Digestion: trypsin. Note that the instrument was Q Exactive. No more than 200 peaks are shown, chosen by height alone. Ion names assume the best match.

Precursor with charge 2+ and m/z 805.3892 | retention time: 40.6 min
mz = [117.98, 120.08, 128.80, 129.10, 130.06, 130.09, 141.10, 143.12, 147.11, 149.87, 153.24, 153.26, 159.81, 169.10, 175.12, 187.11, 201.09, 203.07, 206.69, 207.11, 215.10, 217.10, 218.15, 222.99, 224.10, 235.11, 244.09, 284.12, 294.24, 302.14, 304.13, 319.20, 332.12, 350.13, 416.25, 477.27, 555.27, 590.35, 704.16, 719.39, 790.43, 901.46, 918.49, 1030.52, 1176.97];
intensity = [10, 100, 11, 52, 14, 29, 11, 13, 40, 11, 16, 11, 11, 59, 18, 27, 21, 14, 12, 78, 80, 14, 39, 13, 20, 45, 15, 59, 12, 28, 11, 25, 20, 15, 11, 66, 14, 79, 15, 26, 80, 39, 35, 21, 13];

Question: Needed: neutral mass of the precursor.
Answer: Take the m/z, subtract 1.00728, multiply what remains by 2, and you get 1608.764 Da.

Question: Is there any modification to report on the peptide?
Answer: No, there is none to report.

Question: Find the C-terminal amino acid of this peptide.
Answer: Lysine (K)

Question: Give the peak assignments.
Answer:
F immonium	120.08
y1-H2O	129.10
y1-NH3	130.09
y1	147.11
a2	187.11
internal AE	201.09
internal DS	203.07
internal SF-CO	207.11
b2	215.10
internal SF-H2O	217.10
y2	218.15
internal SF	235.11
internal DQ	244.09
b3-H2O	284.12
b3	302.14
y3	319.20
internal DSF-H2O	332.12
internal DSF	350.13
y5	477.27
y6	590.35
y7	719.39
y8	790.43
y9-NH3	901.46
y9	918.49

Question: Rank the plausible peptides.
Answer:
  VDSFDQQAELGTTAK (0.99)

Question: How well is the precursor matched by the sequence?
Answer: The theoretical value, m/z 805.3888, yields a relative error of +0.4 ppm.

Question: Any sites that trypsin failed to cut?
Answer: None were missed.

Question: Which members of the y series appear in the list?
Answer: y1, y2, y3, y5, y6, y7, y8 and y9.